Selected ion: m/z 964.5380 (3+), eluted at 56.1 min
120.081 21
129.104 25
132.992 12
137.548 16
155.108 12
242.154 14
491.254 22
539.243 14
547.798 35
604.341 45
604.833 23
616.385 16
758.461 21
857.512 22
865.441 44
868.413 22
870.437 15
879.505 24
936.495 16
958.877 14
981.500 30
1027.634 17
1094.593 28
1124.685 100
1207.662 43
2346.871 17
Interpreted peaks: 616.385 = y6 | 758.461 = y8 +AA | 857.512 = y9 +V | 1027.634 = y11 +AV | 1124.685 = y12 +P | 868.413 = b8 | 981.500 = b9 +L | 491.254 = b9++ | 1094.593 = b10 +L | 547.798 = b10++ | 1207.662 = b11 +L | 604.341 = b11++ | 958.877 = p-NH3+++ | 120.081 = Imm-F
Hits:
- RLEAEPGDLLLFVADQPAVVAASLGALR (confidence 90%)
Chemical formula: C130H215N35O39
Monoisotopic mass: 2890.5916 Da
Bonds covered: 9 of 27
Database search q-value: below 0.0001
Neutral mass: 2890.592 Da
Stretches of unproven order: R1-D8, F12-Q16, A18-V19, S23-R28

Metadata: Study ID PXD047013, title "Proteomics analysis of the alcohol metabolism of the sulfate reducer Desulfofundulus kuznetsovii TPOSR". Origin (species): Desulfofundulus sp. TPOSR. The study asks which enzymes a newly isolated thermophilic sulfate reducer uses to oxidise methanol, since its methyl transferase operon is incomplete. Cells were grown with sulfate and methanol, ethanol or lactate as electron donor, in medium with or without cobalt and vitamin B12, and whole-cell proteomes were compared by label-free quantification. Sample conditions: strain: TPOSR (DSM 110707); genome: GCF_011393055.1; material: cells; treatment: lactate (20 mM) as electron donor; time: mid-exponential phase. The proteins underwent trypsin digestion. Precursors were fragmented using HCD; instrument: Orbitrap Exploris 480.